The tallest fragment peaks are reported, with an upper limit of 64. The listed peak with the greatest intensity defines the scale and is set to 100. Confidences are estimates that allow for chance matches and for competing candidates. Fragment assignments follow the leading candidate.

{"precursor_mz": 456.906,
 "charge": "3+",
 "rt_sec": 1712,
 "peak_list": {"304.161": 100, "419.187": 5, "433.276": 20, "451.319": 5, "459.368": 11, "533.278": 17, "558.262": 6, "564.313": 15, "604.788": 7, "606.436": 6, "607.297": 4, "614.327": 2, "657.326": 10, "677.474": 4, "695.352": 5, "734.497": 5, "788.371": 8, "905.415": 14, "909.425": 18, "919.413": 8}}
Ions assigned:
y2 +ER 304.161
y3 +D 419.187
b1 +[+304.2071]-Q 433.276
b2 +M 564.313
b3 +M 695.352
b6(2+) +VRD 533.278
y4-NH3 558.262
y5-NH3 657.326
y6-NH3 788.371
y7-NH3 919.413
Putative peptide: [+304.2071]-QMMVRDER
Assignment confidence: high, 99%
Modifications: a TMTpro tag on the N-terminus | Formula: C49[13C]7H98N16[15N]2O17S2 | Explained intensity: 72% | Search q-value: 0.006 | Taxon: Homo sapiens | Measured neutral mass: 1367.696 Da

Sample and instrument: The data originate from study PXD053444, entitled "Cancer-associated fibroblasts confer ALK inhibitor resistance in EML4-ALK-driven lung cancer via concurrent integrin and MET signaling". Sampled organism(s): Homo sapiens. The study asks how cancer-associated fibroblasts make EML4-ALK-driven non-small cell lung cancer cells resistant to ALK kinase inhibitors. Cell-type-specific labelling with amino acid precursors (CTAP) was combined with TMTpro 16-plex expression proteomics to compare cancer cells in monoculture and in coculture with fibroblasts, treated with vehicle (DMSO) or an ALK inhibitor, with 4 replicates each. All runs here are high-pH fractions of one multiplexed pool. Sample conditions: run type: fraction series; extract: whole proteome (no phospho-enrichment); tmt channels: vehicle (DMSO) or ALK inhibitor (AL1), monoculture or coculture with fibroblasts, 4 replicates each; fraction: 10. Proteolytic enzyme: trypsin. Instrument used: Q Exactive.